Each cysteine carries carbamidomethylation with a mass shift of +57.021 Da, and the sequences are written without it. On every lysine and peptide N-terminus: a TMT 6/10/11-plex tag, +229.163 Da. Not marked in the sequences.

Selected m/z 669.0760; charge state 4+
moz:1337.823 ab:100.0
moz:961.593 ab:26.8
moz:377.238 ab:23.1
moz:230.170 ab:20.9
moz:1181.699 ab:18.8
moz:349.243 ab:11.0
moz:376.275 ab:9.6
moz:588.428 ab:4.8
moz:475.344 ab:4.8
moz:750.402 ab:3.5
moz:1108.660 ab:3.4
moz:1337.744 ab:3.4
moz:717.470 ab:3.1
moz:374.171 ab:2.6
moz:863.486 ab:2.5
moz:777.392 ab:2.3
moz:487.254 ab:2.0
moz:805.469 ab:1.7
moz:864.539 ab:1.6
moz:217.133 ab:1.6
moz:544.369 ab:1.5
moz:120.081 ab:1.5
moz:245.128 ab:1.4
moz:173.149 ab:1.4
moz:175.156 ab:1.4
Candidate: LMTIMDSMNDQELDSTDGAK, 0.60
Observed mass: 2672.275 Da
Assigned peaks:
230.170 whole tag
376.275 y1

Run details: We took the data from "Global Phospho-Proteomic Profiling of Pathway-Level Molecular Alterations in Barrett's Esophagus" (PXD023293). The sample under study is from Homo sapiens. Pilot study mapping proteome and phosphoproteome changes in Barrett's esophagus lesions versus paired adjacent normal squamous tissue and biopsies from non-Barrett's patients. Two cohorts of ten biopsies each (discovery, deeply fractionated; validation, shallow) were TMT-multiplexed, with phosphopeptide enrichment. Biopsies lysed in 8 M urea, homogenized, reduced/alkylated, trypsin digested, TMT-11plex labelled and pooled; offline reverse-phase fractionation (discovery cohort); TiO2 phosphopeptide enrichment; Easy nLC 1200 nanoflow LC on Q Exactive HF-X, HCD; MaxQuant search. Sample conditions: material: esophageal biopsy; multiplexed: Barrett's esophagus, paired adjacent normal and non-Barrett's control biopsies. The proteins underwent trypsin digestion. Mass spectrometer used: Q Exactive HF-X. These are deconvoluted peaks, so an ion of higher charge, the precursor included, can appear at its 1+ m/z.